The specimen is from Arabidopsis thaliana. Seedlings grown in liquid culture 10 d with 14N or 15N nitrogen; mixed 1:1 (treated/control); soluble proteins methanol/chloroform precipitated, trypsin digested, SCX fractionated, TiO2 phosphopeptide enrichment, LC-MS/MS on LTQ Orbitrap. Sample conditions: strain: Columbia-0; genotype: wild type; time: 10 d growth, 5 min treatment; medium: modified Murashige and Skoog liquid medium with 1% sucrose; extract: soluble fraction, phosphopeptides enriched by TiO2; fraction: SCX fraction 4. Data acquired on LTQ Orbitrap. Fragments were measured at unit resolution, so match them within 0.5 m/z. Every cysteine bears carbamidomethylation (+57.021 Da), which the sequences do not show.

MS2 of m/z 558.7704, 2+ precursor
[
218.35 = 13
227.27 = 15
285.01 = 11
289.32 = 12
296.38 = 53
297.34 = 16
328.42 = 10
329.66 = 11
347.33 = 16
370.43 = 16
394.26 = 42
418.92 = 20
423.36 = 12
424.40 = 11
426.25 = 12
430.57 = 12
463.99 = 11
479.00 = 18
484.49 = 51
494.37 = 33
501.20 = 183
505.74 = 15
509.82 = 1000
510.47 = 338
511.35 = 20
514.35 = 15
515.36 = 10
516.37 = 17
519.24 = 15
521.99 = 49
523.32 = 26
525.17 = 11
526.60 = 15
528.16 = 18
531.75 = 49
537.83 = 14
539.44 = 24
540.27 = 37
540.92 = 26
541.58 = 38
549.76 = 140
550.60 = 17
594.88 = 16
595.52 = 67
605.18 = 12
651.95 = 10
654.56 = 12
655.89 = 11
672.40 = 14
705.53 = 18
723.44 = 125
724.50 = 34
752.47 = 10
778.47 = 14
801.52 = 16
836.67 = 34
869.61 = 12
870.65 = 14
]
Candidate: S(ph)LLQTFEAK 99%
Monoisotopic mass: 1115.5264 Da
Share of listed intensity explained: 53%
Backbone bonds with an ion: 3 of 8
Order taken from the database: S1-L2, T5-K9
Ions assigned: 595.52 y5 | 723.44 y6 | 836.67 y7 | 418.92 y7^2+ | 394.26 b3 | 296.38 b3-H3PO4 | 801.52 b7-H3PO4 | 509.82 p-H3PO4^2+ | 549.76 p-H2O^2+ | 724.50 y6 13C